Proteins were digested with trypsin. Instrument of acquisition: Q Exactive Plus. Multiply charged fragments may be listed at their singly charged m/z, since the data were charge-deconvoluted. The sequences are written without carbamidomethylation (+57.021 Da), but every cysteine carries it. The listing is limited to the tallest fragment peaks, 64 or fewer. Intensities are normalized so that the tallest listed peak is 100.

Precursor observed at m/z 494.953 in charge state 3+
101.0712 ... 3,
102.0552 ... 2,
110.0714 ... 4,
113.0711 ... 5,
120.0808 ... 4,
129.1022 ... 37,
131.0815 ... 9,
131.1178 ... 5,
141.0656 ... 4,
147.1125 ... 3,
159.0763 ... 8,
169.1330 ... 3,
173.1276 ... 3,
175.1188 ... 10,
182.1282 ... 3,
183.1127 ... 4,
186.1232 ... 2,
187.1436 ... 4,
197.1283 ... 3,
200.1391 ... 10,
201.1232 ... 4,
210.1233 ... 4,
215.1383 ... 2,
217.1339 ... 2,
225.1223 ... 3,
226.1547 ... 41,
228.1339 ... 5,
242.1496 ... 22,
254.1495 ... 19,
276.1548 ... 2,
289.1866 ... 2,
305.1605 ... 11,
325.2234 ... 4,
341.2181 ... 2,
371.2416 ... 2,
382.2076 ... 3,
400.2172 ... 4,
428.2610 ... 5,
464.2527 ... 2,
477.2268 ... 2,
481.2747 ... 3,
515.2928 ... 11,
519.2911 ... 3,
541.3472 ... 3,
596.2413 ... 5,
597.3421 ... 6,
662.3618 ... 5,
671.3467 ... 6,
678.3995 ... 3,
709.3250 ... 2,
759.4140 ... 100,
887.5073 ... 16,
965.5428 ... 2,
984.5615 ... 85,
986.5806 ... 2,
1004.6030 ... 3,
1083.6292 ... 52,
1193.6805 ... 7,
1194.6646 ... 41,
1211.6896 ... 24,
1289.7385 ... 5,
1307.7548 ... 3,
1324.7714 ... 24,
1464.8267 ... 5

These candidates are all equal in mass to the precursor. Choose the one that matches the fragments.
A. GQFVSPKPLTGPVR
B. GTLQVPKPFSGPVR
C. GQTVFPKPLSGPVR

Candidate B: GTLQVPKPFSGPVR.

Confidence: 0.99
Peak annotations: y7 759.4140 | y9 984.5615 | y10 1083.6292 | PK internal 226.1547 | y11-NH3 1194.6646 | y12 1324.7714 | y11 1211.6896 | LQ internal 242.1496 | b3-H2O 254.1495 | y8 887.5073 | y5 515.2928 | QV-CO internal 200.1391 | y1 175.1188 | a2 131.0815 | b2 159.0763 | y11-H2O 1193.6805 | y11-H2O++ 597.3421 | y4 428.2610 | QV internal 228.1339 | y6 662.3618 | immonium F 120.0808 | b4 400.2172 | TL-CO internal 187.1436 | VPK internal 325.2234 | b2-H2O 141.0656 | VP internal 197.1283 | b4-H2O 382.2076 | b5-H2O 481.2747 | VP-CO internal 169.1330 | immonium Q 101.0712 | b10-H2O++ 519.2911 | y12-NH3 1307.7548 | y3 371.2416 | LQV internal 341.2181 | y3++ 186.1232 | TL internal 215.1383